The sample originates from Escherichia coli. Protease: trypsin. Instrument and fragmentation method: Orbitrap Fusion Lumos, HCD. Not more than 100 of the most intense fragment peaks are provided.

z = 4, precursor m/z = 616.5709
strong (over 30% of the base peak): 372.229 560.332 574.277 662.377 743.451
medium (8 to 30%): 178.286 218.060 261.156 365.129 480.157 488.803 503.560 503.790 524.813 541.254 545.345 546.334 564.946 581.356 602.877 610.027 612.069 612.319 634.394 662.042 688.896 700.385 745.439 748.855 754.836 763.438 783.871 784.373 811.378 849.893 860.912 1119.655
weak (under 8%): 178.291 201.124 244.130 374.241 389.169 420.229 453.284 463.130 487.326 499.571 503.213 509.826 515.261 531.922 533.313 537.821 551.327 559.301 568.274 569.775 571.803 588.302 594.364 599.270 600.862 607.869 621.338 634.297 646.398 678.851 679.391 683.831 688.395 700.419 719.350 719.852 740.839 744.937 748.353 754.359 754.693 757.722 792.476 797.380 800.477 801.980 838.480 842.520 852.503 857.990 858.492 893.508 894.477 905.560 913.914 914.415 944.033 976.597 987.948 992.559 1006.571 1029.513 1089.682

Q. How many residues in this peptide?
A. Peptide length = 22 residues.

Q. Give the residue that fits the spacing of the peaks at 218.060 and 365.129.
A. Difference 147.069, in line with phenylalanine (F) (residue mass 147.068).

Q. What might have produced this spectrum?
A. C[+57.0215]GFDPTADSLHLGHLVPLLC[+57.0215]LK (prob. 0.99)

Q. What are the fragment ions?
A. 743.451 (y6), 372.229 (y6(2+)), 574.277 (b16(3+)), 662.377 (y18(3+) isotope), 754.836 (b14(2+)), 541.254 (b15(3+)), 662.042 (y18(3+)), 860.912 (b16(2+)), 480.157 (b4), 811.378 (b15(2+)), 365.129 (b3), 612.069 (prec-H2O(4+)), 700.385 (y19(3+)), 503.560 (b14(3+)), 612.319 (prec-NH3(4+)), 218.060 (b2), 858.492 (y15(2+) isotope), 857.990 (y15(2+)), 893.508 (y16(2+)), 533.313 (y4), 944.033 (y17(2+)), 842.520 (y7), 992.559 (y18(2+)), 646.398 (y5), 700.419 (y12(2+)), 420.229 (y3), 800.477 (y14(2+))